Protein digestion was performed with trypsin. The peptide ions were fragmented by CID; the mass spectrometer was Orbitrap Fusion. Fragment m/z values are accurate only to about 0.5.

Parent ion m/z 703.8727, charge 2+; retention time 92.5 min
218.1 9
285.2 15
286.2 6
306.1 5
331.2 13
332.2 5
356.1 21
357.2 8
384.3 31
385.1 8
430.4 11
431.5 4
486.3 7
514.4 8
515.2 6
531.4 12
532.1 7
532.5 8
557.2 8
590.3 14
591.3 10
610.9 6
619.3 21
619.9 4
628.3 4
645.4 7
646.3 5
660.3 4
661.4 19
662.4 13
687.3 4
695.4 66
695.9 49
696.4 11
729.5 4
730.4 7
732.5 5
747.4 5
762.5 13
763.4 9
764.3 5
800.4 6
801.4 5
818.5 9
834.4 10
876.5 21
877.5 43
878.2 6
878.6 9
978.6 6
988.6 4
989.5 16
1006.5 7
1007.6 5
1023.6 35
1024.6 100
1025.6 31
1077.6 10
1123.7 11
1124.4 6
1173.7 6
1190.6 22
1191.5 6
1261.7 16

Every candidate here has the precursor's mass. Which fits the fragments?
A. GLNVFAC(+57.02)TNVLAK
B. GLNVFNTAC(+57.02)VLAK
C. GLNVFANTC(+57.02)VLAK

B fits best. Matches among the b and y ions: 11 for A, 13 for B and 10 for C.

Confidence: almost certain
Peak identities:
- 1023.6: y9+
- 384.3: b4+
- 876.5: y8+
- 661.4: y6+
- 285.2: b3+
- 590.3: y5+
- 331.2: y3+ or y6++
- 762.5: y7+
- 531.4: b5+
- 430.4: y4+
- 218.1: y2+
- 385.1: b4+ 13C
- 514.4: b5-NH3+
- 1006.5: y9-NH3+
- 645.4: b6+
- 800.4: b8-NH3+
- 1007.6: y9-NH3+ 13C
- 729.5: b7-NH3+
- 628.3: b6-NH3+
- 431.5: y4+ 13C